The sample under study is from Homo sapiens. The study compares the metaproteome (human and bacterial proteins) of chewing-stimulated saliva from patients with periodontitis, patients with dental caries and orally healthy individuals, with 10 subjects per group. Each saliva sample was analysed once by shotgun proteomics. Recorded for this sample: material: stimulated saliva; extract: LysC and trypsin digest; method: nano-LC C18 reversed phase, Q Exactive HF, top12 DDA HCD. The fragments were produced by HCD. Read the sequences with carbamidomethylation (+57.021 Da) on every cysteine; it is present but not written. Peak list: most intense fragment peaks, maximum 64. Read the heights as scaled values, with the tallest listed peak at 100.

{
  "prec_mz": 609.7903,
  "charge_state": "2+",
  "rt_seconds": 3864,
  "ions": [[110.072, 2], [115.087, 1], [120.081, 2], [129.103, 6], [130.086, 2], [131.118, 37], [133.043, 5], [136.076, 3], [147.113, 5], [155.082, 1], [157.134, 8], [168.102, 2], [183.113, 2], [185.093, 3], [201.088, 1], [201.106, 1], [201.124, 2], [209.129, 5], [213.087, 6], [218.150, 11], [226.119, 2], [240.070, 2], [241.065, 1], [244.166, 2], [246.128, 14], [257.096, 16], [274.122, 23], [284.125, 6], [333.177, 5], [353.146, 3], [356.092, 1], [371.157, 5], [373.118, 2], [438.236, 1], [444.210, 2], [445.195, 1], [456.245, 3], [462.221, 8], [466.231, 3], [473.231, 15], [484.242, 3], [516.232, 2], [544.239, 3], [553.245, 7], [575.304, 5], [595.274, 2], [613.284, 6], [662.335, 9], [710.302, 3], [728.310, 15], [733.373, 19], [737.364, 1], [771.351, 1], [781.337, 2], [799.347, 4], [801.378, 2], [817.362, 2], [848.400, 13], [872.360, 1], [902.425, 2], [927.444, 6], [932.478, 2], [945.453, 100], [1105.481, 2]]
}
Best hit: ICPDASLEDAK
Assignment confidence: firm
Monoisotopic mass: 1217.5598 Da; Precursor mass error: +5.1 ppm; Backbone bonds with an ion: 10 of 10; Protein: Parkinson disease protein 7 (PARK7, Q99497); Protein positions: 52-62; Measured neutral mass: 1217.566 Da; Residues whose order the peaks leave open: none
Fragment assignments:
mz,ion
945.453,y9
274.122,b2
733.373,y7
473.231,y9^2+
246.128,a2
848.400,y8
218.150,y2
662.335,y6
462.221,y4
553.245,y10^2+
613.284,int(PDASLE)
927.444,y9-H2O
213.087,int(PD)
284.125,int(PDA)
129.103,y1-H2O
147.113,y1
575.304,y5
333.177,y3
133.043,immonium C(cam)
371.157,int(PDAS)
544.239,y10-H2O^2+
484.242,int(PDASL)
185.093,int(PD-CO)
130.086,y1-NH3
444.210,y4-H2O
1105.481,y10
201.124,y2-NH3
373.118,int(CPD)
445.195,y4-NH3